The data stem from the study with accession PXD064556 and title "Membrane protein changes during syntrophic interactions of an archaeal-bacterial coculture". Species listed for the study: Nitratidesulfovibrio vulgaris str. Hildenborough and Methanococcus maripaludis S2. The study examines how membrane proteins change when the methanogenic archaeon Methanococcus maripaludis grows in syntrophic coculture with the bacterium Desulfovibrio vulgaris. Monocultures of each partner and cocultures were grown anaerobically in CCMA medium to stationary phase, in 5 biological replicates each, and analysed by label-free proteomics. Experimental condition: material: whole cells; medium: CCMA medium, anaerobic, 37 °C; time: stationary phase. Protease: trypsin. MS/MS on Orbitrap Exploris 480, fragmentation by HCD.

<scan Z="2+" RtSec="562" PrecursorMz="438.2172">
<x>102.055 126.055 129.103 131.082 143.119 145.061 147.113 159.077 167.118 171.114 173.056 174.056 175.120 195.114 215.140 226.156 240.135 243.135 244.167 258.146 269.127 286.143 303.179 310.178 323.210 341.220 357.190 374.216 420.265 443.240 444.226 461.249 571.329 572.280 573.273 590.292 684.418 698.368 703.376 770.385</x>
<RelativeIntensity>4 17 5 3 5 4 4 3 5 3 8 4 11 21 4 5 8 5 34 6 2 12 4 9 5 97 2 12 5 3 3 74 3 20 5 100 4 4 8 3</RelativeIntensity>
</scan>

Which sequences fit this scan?
DGLESAQR
Probability correct: 99%
Also possible: none

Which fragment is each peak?
590.292,y(5)
461.249,y(4)
572.280,y(5)-18
286.143,b(3)
374.216,y(3)
175.120,y(1)
703.376,y(6)
173.056,b(2)
258.146,a(3)
243.135,LE internal
143.119,GL-28 internal
303.179,y(2)
215.140,LE-28 internal
145.061,a(2)
102.055,imm E
171.114,GL internal
131.082,SA-28 internal
443.240,y(4)-18
444.226,y(4)-17
159.077,SA internal
357.190,y(3)-17

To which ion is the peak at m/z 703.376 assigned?
The ion y(6) accounts for m/z 703.376: the last 6 residues (LESAQR), charge 1+.

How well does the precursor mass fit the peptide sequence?
Error +6.1 ppm vs. calculated m/z 438.2145.

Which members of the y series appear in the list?
y1, y2, y3, y4, y5 and y6.

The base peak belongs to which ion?
The ion y(5) gives the peak at m/z 590.292; it corresponds to the last 5 residues (ESAQR), charge 1+.